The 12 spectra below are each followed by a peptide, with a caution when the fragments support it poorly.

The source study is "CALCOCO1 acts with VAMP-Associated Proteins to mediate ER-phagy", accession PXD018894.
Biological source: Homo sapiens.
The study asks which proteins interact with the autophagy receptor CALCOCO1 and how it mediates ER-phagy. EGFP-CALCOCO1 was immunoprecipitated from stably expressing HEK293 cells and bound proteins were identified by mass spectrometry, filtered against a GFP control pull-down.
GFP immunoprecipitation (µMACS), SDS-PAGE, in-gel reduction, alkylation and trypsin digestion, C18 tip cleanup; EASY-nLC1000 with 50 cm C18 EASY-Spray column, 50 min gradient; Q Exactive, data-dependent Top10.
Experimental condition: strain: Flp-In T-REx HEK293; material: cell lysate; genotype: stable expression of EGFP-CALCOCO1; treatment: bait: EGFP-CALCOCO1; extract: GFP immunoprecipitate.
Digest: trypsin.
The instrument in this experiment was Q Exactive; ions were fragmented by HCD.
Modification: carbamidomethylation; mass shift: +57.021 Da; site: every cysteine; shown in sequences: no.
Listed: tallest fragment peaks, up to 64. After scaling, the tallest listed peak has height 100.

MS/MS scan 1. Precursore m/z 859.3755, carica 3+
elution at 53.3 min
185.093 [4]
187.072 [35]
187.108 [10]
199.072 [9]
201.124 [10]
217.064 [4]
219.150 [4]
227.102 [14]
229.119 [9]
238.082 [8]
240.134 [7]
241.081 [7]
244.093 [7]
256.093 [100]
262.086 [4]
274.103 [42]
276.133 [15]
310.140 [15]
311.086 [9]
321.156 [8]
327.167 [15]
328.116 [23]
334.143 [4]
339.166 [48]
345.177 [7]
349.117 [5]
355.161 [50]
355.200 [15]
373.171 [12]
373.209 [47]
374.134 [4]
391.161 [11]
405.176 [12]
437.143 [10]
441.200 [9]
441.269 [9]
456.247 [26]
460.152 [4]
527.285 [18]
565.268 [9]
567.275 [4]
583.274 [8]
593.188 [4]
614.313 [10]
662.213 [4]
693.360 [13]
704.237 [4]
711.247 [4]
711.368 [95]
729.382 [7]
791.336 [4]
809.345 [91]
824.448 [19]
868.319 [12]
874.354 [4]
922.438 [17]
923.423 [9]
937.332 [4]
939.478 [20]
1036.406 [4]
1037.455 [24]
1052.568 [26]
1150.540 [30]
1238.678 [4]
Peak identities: {"y3 +PEK": 373.21, "y3^2+": 187.11, "y7": 809.35, "y7^2+": 405.18, "y8 +I": 922.44, "y9 +D": 1037.46, "y10 +L": 1150.54, "b2 +DA": 187.07, "b3 +S": 274.10, "b4 +V": 373.17, "y3-H2O": 355.20, "y4-H3PO4": 456.25, "y5-H3PO4": 527.29, "y6-H3PO4": 614.31, "y7-H3PO4": 711.37, "y7-H2O": 791.34, "y8-H3PO4": 824.45, "y9-H3PO4": 939.48, "y10-H3PO4": 1052.57, "y12-H3PO4": 1238.68, "y13-H3PO4^2+": 693.36, "b3-H2O": 256.09, "b4-H2O": 355.16, "b8-H2O": 874.35, "a4": 345.18, "int PS": 185.09, "int LD-CO": 201.12, "int PE": 227.10, "int LD": 229.12, "int QD": 244.09, "int NM[Oxidation]": 262.09, "int FQ": 276.13, "int M[Oxidation]SV": 334.14, "int SNM[Oxidation]": 349.12, "int FQD": 391.16, "int PSAT[Phospho]": 437.14, "int VLDI": 441.27}
Top hit: DASVFQDESNM[Oxidation]SVLDIPSAT[Phospho]PEK
How sure: 98%
Formula: C105H167N26O45PS | Matched intensity: 77% | Residues whose order the peaks leave open: D1-A2, F5-V13, P17-T20, P21-K23

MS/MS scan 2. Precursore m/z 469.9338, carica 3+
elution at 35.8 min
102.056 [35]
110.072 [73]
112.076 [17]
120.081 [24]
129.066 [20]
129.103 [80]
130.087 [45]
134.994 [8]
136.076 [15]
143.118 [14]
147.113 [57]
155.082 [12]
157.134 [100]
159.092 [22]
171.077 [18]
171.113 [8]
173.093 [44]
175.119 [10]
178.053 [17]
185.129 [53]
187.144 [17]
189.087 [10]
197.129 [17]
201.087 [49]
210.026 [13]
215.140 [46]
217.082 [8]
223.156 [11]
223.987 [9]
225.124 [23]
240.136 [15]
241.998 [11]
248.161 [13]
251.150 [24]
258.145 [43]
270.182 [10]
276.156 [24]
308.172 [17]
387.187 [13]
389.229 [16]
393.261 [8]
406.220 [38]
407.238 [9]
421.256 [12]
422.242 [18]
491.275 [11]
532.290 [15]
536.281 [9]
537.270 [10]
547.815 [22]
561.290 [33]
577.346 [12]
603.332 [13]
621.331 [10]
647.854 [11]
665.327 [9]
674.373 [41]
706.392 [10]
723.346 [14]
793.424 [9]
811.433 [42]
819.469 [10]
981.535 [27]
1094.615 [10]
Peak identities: {"y1 +K": 147.11, "y2 +E": 276.16, "y4 +K[Formyl]E": 561.29, "y5 +L": 674.37, "y6 +H": 811.43, "y6^2+": 406.22, "y8 +GL": 981.54, "y8^2+": 491.28, "y9 +L": 1094.62, "y9^2+": 547.82, "y11^2+ +AE": 647.85, "b2 +LA": 185.13, "y1-H2O": 129.10, "y1-NH3": 130.09, "y2-H2O": 258.15, "y3-H2O": 387.19, "y6-H2O": 793.42, "y10-H2O^2+": 603.33, "a2": 157.13, "int LG-CO": 143.12, "int LG": 171.11, "int AE-CO": 173.09, "int AE": 201.09, "int LH-CO": 223.16, "int LH": 251.15, "int LK[Formyl]": 270.18, "int GLH": 308.17, "int HLK[Formyl]": 407.24, "int LGLH": 421.26, "int HLK[Formyl]E": 536.28, "immonium E": 102.06, "immonium H": 110.07}
Top hit: LAELGLHLK[Formyl]EEK
How sure: 90%
Formula: C63H106N16O20 | Matched intensity: 67% | Residues whose order the peaks leave open: G5-L6, K9-E10

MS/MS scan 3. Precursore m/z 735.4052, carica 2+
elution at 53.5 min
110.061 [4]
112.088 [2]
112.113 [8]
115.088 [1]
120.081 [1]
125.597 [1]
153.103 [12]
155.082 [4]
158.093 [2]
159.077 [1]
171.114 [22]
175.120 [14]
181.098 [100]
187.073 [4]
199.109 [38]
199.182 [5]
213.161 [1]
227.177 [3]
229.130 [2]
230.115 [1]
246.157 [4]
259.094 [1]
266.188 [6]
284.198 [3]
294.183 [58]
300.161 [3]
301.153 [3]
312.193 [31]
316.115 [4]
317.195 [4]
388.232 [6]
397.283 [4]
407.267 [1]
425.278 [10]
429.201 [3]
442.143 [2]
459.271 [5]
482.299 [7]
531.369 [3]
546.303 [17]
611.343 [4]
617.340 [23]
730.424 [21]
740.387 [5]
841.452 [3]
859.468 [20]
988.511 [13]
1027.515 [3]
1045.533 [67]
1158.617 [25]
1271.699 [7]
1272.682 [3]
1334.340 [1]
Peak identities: {"y1 +R": 175.12, "y2 +A": 246.16, "y3 +A": 317.20, "y4 +A": 388.23, "y5 +A": 459.27, "y6 +S": 546.30, "y7 +A": 617.34, "y8 +L": 730.42, "y9 +E": 859.47, "y10 +E": 988.51, "y11 +G": 1045.53, "y12 +L": 1158.62, "y13 +L": 1271.70, "b2 +[Delta:H(2)C(2)]-AT": 199.11, "b3 +L": 312.19, "b4 +L": 425.28, "b5 +G": 482.30, "b6 +E": 611.34, "b7 +E": 740.39, "y1-NH3": 158.09, "y2-NH3": 229.13, "y9-H2O": 841.45, "y11-H2O": 1027.52, "b2-H2O": 181.10, "b3-H2O": 294.18, "b4-H2O": 407.27, "a2": 171.11, "a3": 284.20, "a4": 397.28, "int AS": 159.08, "int GE": 187.07, "int LL-CO": 199.18, "int LL": 227.18, "int ASA": 230.12, "int EE": 259.09, "int ASAA": 301.15, "int GEE": 316.12, "int LGEE": 429.20, "immonium R-NH3": 112.09}
Top hit: [Delta:H(2)C(2)]-ATLLGEELASAAAAR
How sure: 85%
Matched intensity: 92% | Residues whose order the peaks leave open: A1-T2

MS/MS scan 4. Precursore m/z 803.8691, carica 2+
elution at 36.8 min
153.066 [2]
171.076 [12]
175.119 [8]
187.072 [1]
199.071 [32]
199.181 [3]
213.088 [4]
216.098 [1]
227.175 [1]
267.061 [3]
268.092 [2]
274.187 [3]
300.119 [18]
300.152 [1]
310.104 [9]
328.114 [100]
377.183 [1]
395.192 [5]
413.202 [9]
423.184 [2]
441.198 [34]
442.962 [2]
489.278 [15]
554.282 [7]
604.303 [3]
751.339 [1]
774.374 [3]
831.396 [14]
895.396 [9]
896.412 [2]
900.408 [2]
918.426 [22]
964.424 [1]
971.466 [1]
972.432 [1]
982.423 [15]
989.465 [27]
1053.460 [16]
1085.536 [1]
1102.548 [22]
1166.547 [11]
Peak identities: {"y1 +R": 175.12, "y2 +V": 274.19, "y4 +NT": 489.28, "y5 +D": 604.30, "y6 +M[Oxidation]": 751.34, "y8 +GS": 895.40, "y9 +S": 982.42, "y10 +A": 1053.46, "y11 +L": 1166.55, "b2 +[Delta:H(2)C(2)]-DG": 199.07, "b3 +E": 328.11, "b4 +I": 441.20, "b5 +L": 554.28, "y7-CH4SO": 774.37, "y8-CH4SO": 831.40, "y9-CH4SO": 918.43, "y10-CH4SO": 989.47, "y11-CH4SO": 1102.55, "b3-H2O": 310.10, "b4-H2O": 423.18, "a2": 171.08, "a3": 300.12, "a4": 413.20, "int GE": 187.07, "int IL-CO": 199.18, "int NT": 216.10, "int IL": 227.18}
Top hit: [Delta:H(2)C(2)]-DGEILASGSM[Oxidation]DNTVR
How sure: 85%
Matched intensity: 93% | Residues whose order the peaks leave open: D1-G2, G8-S9, N12-T13

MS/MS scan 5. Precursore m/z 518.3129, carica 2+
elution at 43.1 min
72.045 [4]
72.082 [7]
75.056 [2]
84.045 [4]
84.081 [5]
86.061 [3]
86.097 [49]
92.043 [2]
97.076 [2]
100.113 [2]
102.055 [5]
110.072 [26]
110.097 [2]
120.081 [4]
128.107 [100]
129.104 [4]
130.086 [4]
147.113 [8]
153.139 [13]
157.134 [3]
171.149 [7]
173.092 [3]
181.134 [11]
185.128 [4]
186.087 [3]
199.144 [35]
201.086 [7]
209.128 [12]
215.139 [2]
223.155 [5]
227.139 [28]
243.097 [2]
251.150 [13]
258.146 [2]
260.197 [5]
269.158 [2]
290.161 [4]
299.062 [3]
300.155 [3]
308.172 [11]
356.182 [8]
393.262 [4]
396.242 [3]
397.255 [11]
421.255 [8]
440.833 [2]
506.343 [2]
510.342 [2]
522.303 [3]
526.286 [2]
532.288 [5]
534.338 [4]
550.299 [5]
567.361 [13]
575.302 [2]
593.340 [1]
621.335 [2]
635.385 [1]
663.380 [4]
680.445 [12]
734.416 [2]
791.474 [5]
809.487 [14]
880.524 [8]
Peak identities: {"y1 +K": 147.11, "y2 +L": 260.20, "y3 +H": 397.26, "y4 +L": 510.34, "y5 +G": 567.36, "y6 +L": 680.45, "y7 +E": 809.49, "y8 +A": 880.52, "b2 +[Acetyl]-LA": 227.14, "b3 +E": 356.18, "b5 +LG": 526.29, "y1-H2O": 129.10, "y1-NH3": 130.09, "y7-H2O": 791.47, "y7-H2O^2+": 396.24, "b2-H2O": 209.13, "a1": 128.11, "a2": 199.14, "int AE-CO": 173.09, "int AE": 201.09, "int LH-CO": 223.16, "int LH": 251.15, "int ELG": 300.16, "int GLH": 308.17, "int LGLH": 421.26, "immonium E-H2O": 84.05, "immonium K-NH3": 84.08, "immonium L/I": 86.10, "immonium E": 102.06, "immonium H": 110.07}
Top hit: [Acetyl]-LAELGLHLK
How sure: 85%
Formula: C48H82N12O13 | Matched intensity: 77% | Residues whose order the peaks leave open: none

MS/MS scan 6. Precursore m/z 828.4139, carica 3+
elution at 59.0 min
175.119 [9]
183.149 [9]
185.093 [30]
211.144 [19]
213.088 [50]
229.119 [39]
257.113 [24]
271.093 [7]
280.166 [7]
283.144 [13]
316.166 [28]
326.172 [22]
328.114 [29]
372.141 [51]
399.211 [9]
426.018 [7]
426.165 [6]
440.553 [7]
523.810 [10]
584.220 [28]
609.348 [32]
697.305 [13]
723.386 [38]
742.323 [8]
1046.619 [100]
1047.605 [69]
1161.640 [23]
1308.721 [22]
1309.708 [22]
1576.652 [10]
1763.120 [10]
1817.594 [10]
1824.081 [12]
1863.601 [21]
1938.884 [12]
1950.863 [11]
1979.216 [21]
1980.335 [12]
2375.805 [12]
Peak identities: {"y1 +R": 175.12, "y3 +SH": 399.21, "y5 +PI": 609.35, "y6 +N": 723.39, "y9 +PLI": 1046.62, "y9^2+": 523.81, "y10 +D": 1161.64, "b2 +[Delta:H(2)C(2)]-TE": 257.11, "b3 +D": 372.14, "b5 +PD": 584.22, "b6 +L": 697.31, "a2": 229.12, "int LP-CO": 183.15, "int DP-CO": 185.09, "int LP": 211.14, "int DP": 213.09, "int PAF": 316.17, "int PDL": 326.17, "int DPD": 328.11, "int YFD": 426.17}
Top hit: [Delta:H(2)C(2)]-TEDPDLPAFYFDPLINPISHR
How sure: 85%
Matched intensity: 66% | Residues whose order the peaks leave open: T1-E2, P4-D5, P7-F11, P13-I15, P17-I18, S19-H20

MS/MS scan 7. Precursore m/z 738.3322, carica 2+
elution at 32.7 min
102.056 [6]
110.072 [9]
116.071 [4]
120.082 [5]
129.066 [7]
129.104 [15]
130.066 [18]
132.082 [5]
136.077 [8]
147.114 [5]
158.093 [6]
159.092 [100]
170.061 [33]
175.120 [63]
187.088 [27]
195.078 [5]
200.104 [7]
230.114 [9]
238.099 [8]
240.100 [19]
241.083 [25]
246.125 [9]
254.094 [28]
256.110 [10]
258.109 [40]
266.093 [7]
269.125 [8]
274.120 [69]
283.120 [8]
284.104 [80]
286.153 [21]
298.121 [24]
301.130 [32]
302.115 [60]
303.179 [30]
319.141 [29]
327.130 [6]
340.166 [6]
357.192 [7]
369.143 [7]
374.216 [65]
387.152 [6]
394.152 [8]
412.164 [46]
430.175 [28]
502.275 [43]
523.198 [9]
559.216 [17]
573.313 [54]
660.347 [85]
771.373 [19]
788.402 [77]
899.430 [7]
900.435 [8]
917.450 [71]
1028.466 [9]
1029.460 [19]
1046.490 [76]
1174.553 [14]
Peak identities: {"y1 +R": 175.12, "y2 +Q": 303.18, "y3 +A": 374.22, "y4 +Q": 502.28, "y5 +A": 573.31, "y6 +S": 660.35, "y7 +Q": 788.40, "y8 +E": 917.45, "y9 +E": 1046.49, "y10 +Q": 1174.55, "b2 +[Formyl]-SW": 302.12, "b3 +Q": 430.18, "b4 +E": 559.22, "y1-NH3": 158.09, "y2-NH3": 286.15, "y3-NH3": 357.19, "y7-NH3": 771.37, "y8-H2O": 899.43, "y9-H2O": 1028.47, "y9-NH3": 1029.46, "b2-H2O": 284.10, "b3-H2O": 412.16, "a2": 274.12, "int AQ": 200.10, "int QE-CO": 230.11, "int QE-H2O": 240.10, "int QE": 258.11, "int QEE-H2O": 369.14, "int QEE": 387.15, "immonium E": 102.06, "immonium W": 159.09, "y8-H2O isotope": 900.44}
Top hit: [Formyl]-SWQEEQSAQAQR
How sure: 80%
Not ruled out: S[Formyl]WQEEQSAQAQR - 10%

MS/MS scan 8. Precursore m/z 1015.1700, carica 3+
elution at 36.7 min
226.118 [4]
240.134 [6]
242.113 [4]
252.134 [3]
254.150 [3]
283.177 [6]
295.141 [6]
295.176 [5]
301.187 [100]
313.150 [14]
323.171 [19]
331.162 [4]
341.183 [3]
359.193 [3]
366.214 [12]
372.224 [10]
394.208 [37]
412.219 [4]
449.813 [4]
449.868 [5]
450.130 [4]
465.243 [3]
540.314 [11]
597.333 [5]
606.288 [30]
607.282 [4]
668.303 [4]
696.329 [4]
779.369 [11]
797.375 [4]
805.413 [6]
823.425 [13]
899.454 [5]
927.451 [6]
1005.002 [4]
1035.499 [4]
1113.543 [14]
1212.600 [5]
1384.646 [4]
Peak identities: {"y3 +PGK": 301.19, "y4 +A": 372.22, "y6 +PA": 540.31, "y7 +G": 597.33, "y11": 927.45, "y13 +VS": 1113.54, "y14 +V": 1212.60, "y24^2+": 1005.00, "b4": 359.19, "b10": 823.43, "b12 +PD": 1035.50, "y3-H2O": 283.18, "b3-H2O": 254.15, "b4-H2O": 341.18, "b5-H2O": 412.22, "b10-H2O": 805.41, "int APG": 226.12, "int PAA": 240.13, "int PGP": 252.13, "int SAPG": 313.15, "int APGP": 323.17, "int TASA": 331.16, "int PGPAA": 394.21}
Top hit: VTASAPGPAAPDPPGTGASGATVVSGSAS[Formyl]GPAAPGK
How sure: 15%
Not ruled out: VTASAPGPAAPDPPGTGASGATVVSGS[Formyl]ASGPAAPGK - 15%; VTASAPGPAAPDPPGTGASGATVVS[Formyl]GSASGPAAPGK - 10%

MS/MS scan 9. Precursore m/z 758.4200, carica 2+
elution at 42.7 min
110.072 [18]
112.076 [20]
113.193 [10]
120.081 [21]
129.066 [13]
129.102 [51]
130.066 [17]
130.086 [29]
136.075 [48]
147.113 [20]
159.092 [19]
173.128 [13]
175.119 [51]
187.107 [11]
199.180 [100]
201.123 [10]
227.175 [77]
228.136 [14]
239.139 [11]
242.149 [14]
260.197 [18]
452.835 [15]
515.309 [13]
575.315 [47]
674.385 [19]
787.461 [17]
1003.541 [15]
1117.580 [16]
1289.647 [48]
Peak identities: {"y1 +R": 175.12, "y5": 575.32, "y6 +V": 674.39, "y7 +L": 787.46, "y9 +SE": 1003.54, "y10 +N": 1117.58, "b2 +IL": 227.18, "a2": 199.18}
Top hit: ILATNSELVGT[Formyl]LTR
How sure: 45%
Not ruled out: ILATNSELVGTLT[Formyl]R - 45%

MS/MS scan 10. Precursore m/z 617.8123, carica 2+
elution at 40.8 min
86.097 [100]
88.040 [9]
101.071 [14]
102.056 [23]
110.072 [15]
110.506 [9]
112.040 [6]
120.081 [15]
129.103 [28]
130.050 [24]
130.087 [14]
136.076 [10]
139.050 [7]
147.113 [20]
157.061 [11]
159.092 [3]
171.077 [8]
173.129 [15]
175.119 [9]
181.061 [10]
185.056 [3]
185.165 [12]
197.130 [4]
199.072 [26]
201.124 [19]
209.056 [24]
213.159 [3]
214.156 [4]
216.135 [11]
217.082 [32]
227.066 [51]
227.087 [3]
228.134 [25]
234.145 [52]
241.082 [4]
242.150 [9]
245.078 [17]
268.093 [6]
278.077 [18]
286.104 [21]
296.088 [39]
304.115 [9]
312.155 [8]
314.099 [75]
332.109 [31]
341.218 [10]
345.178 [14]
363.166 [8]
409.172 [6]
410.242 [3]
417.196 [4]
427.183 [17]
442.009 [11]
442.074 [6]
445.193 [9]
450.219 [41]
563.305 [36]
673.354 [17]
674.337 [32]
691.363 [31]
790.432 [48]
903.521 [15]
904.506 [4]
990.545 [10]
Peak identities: {"y1 +K": 147.11, "y2 +S": 234.15, "y4 +SE": 450.22, "y5 +L": 563.31, "y6 +Q": 691.36, "y7 +V": 790.43, "y8 +L": 903.52, "y9 +S": 990.55, "b2 +[Acetyl]-DS": 245.08, "b3 +S": 332.11, "b4 +L": 445.19, "y1-H2O": 129.10, "y1-NH3": 130.09, "y2-H2O": 216.14, "y3-H2O": 345.18, "y6-H2O": 673.35, "y6-NH3": 674.34, "b2-H2O": 227.07, "b3-H2O": 314.10, "b4-H2O": 427.18, "a1": 130.05, "a2": 217.08, "a3": 304.12, "a4": 417.20, "int SL-CO": 173.13, "int LV-CO": 185.17, "int SL": 201.12, "int LV": 213.16, "int QL-CO": 214.16, "int VQ": 228.13, "int QL": 242.15, "int LVQ": 341.22, "immonium L/I": 86.10, "immonium D": 88.04, "immonium Q": 101.07, "immonium E": 102.06}
Top hit: [Acetyl]-DSSLVQLSESK
How sure: 90%
Formula: C51H87N13O22 | Matched intensity: 75% | Residues whose order the peaks leave open: D1-S2, S8-E9

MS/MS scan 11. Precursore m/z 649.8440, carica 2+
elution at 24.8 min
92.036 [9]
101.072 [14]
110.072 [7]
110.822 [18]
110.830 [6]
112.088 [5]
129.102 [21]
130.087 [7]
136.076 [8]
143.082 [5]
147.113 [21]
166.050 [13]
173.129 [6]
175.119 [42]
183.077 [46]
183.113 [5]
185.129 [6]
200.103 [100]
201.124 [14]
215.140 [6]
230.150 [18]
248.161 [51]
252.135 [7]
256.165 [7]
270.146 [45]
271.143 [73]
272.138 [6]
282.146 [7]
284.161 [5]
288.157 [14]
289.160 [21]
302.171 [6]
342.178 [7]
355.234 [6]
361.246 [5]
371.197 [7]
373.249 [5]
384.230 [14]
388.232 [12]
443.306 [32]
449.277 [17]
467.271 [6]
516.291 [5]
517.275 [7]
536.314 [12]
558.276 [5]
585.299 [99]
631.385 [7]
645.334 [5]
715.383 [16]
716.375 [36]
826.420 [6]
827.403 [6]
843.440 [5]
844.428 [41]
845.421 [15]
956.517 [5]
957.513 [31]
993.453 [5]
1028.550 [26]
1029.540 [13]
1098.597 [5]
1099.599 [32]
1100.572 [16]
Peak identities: {"y1 +R": 175.12, "y2 +N": 289.16, "y3 +V": 388.23, "y4 +Q": 516.29, "y5 +Q[Deamidated]": 645.33, "y6 +A": 716.38, "y7 +Q": 844.43, "y8 +L": 957.51, "y9 +A": 1028.55, "y10 +A": 1099.60, "b2 +AQ": 200.10, "b3 +A": 271.14, "b4 +A": 342.18, "y2-NH3": 272.14, "y7-NH3": 827.40, "b2-NH3": 183.08, "int AA": 143.08, "int AL": 185.13, "int AAL": 256.17, "immonium Q": 101.07, "immonium R-NH3": 112.09}
Top hit: AQAALQAQ[Deamidated]QVNR
How sure: 50%
Not ruled out: AQAALQAQQ[Deamidated]VNR - 45%

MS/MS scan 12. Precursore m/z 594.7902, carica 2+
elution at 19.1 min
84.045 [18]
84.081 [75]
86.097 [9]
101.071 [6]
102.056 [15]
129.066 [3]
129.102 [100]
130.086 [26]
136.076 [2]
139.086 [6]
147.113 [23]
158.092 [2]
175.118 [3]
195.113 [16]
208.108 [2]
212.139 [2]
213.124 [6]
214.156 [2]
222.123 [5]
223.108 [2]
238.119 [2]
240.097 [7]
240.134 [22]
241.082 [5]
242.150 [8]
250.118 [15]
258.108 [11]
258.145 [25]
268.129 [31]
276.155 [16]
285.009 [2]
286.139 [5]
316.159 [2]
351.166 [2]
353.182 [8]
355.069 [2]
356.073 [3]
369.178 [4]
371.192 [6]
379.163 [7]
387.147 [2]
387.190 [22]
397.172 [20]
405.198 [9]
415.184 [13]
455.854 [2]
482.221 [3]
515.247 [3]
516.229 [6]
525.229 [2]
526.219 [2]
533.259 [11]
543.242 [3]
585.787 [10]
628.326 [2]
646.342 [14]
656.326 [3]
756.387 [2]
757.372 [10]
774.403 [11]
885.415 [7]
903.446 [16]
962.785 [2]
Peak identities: {"y1 +K": 147.11, "y2 +E": 276.16, "y3 +E": 405.20, "y4 +Q": 533.26, "y5 +L": 646.34, "y6 +Q": 774.40, "y7 +E": 903.45, "b2 +[Formyl]-EK": 286.14, "b3 +E": 415.18, "b4 +Q": 543.24, "b5 +L": 656.33, "y1-H2O": 129.10, "y1-NH3": 130.09, "y4-H2O": 515.25, "y4-NH3": 516.23, "y5-H2O": 628.33, "y6-H2O": 756.39, "y6-NH3": 757.37, "b2-H2O": 268.13, "b3-H2O": 397.17, "b4-H2O": 525.23, "b4-NH3": 526.22, "a2": 258.15, "a3": 387.19, "parent-H2O^2+": 585.79, "int QL-CO": 214.16, "int EQ-H2O": 240.10, "int QL": 242.15, "int EQ": 258.11, "int EQL-H2O": 353.18, "int EQL": 371.19, "immonium E-H2O": 84.05, "immonium K-NH3": 84.08, "immonium L/I": 86.10, "immonium Q": 101.07, "immonium E": 102.06}
Top hit: [Formyl]-EKEQLQEEK
How sure: 85%
Formula: C49H81N13O21 | Matched intensity: 81% | Residues whose order the peaks leave open: E1-K2